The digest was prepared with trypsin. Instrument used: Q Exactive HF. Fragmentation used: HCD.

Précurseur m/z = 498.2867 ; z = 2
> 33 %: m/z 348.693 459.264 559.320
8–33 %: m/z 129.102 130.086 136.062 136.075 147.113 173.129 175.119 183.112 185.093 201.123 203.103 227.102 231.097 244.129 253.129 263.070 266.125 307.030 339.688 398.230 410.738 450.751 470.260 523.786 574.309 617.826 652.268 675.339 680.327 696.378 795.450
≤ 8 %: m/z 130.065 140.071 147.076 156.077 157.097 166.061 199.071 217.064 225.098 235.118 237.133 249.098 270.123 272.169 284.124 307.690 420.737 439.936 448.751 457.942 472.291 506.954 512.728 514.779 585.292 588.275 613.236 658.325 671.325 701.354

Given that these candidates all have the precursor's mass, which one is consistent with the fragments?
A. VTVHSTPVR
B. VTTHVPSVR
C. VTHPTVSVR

Which one? A, VTVHSTPVR. b and y ions with a match: 9 for A, 5 for B and 5 for C.

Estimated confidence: 99%
Fragment matches:
- y1, 175.12
- y4, 472.29
- y5, 559.32
- y6, 696.38
- y6^2+, 348.69
- y7, 795.45
- y7^2+, 398.23
- y8^2+, 448.75
- b2, 201.12
- y6-H2O^2+, 339.69
- b2-H2O, 183.11
- a2, 173.13